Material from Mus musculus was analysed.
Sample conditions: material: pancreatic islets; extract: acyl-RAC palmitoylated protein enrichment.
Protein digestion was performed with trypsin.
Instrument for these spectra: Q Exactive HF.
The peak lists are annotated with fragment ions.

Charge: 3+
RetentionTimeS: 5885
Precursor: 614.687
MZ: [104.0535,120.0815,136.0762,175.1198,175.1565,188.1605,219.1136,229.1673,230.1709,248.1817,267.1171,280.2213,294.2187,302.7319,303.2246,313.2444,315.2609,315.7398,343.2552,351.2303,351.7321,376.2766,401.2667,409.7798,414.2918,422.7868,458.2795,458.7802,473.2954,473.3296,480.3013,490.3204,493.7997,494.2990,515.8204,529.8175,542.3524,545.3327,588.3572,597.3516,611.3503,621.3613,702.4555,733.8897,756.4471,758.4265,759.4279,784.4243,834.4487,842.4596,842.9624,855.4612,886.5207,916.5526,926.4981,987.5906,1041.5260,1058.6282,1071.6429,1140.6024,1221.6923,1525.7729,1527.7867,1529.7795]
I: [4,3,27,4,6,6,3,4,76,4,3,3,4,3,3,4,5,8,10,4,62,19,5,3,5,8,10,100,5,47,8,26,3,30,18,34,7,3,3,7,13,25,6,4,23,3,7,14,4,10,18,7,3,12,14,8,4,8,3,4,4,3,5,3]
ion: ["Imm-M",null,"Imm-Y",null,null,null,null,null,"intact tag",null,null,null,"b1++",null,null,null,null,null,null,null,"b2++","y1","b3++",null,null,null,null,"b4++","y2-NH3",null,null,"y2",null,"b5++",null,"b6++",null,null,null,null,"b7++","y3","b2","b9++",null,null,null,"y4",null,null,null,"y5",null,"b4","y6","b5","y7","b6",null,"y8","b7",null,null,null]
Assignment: [TMT6plex]-K[TMT6plex]DVDAAYMNK[TMT6plex] [confident, 99%]
Calculated mass: 1841.0326 Da
Bond coverage: 9 of 9
Measured neutral mass: 1841.039 Da
Stretches of unproven order: none